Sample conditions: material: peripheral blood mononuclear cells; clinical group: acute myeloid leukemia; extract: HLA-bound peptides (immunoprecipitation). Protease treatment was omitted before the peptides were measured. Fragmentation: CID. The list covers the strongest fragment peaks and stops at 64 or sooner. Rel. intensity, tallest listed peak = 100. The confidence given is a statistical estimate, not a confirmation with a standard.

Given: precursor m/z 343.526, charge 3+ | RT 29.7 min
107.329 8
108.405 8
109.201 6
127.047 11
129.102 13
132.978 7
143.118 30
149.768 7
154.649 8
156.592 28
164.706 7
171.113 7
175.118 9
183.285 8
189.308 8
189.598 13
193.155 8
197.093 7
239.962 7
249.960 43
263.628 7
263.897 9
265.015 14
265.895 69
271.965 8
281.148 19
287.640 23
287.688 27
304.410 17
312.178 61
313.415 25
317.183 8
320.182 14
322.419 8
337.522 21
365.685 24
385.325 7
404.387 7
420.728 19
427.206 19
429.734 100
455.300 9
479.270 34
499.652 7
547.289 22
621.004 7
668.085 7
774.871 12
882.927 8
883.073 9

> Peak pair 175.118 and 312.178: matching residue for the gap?
Difference 137.060, in line with histidine (H) (residue mass 137.059).

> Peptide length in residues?
9 residues long.

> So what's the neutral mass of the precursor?
1027.556 Da; that is (m/z − 1.00728) times 3.

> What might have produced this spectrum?
1) AVKGVFDHR 99%

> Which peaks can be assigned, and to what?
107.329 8 unassigned
108.405 8 unassigned
109.201 6 unassigned
127.047 11 unassigned
129.102 13 unassigned
132.978 7 unassigned
143.118 30 a2
149.768 7 unassigned
154.649 8 unassigned
156.592 28 y2++
164.706 7 unassigned
171.113 7 b2
175.118 9 y1
183.285 8 unassigned
189.308 8 unassigned
189.598 13 unassigned
193.155 8 unassigned
197.093 7 unassigned
239.962 7 unassigned
249.960 43 unassigned
263.628 7 unassigned
263.897 9 unassigned
265.015 14 unassigned
265.895 69 unassigned
271.965 8 unassigned
281.148 19 unassigned
287.640 23 y4++
287.688 27 unassigned
304.410 17 unassigned
312.178 61 y2
313.415 25 unassigned
317.183 8 unassigned
320.182 14 unassigned
322.419 8 unassigned
337.522 21 parent-H2O+++
365.685 24 y6++
385.325 7 unassigned
404.387 7 unassigned
420.728 19 y7-H2O++
427.206 19 y3
429.734 100 y7++
455.300 9 b5
479.270 34 y8++
499.652 7 unassigned
547.289 22 unassigned
621.004 7 unassigned
668.085 7 unassigned
774.871 12 unassigned
882.927 8 unassigned
883.073 9 unassigned

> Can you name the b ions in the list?
b2 and b5.